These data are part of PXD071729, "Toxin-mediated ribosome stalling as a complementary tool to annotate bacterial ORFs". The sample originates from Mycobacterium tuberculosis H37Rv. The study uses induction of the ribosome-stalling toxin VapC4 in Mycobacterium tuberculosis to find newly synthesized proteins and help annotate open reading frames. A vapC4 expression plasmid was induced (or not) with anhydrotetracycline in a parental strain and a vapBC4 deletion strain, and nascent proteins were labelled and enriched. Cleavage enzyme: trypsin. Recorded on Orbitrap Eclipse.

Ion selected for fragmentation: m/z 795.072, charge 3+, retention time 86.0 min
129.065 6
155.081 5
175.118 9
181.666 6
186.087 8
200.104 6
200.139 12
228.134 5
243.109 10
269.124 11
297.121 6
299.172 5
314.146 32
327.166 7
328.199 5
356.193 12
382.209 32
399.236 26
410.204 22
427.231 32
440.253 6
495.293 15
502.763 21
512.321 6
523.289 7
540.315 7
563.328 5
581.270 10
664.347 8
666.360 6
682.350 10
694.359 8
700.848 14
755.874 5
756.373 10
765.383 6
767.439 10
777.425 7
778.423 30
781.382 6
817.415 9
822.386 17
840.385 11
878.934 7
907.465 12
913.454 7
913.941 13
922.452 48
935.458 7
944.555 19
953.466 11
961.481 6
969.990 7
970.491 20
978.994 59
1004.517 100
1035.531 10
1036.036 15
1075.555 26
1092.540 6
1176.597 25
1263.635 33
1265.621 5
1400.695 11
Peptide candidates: {"AGANIISLDQHSTAPEGGTFLQR": "99%"}
Calculated mass: 2382.1928 Da
Source protein: Formyltetrahydrofolate deformylase (purU, P9WHM3)
Taxon: Mycobacterium tuberculosis
Observed mass: 2382.194 Da
Order taken from the database: A1-G2, D9-Q10, G17-T19, F20-Q22
Labelled peaks: 129.065 is b2, 175.118 is y1, 186.087 is int. AN, 200.104 is b3, 200.139 is int. NI-CO, 228.134 is int. NI, 243.109 is int. GAN, 297.121 is b4-NH3, 299.172 is int. ANI, 314.146 is b4, 356.193 is int. GANI, 399.236 is y3-NH3, 410.204 is b5-NH3, 427.231 is b5, 502.763 is y9^2, 512.321 is a6, 523.289 is b6-NH3, 540.315 is b6, 563.328 is y4, 700.848 is y13^2, 755.874 is y14-H2O^2, 756.373 is y14-NH3^2, 778.423 is y7, 822.386 is y15^2, 878.934 is y16^2, 907.465 is y8, 913.454 is y17-H2O^2, 913.941 is y17-NH3^2, 922.452 is y17^2, 969.990 is y18-H2O^2, 978.994 is y18^2, 1004.517 is y9, 1035.531 is y19^2, 1036.036 is y19^2 iso1, 1075.555 is y10, 1176.597 is y11, 1263.635 is y12, 1400.695 is y13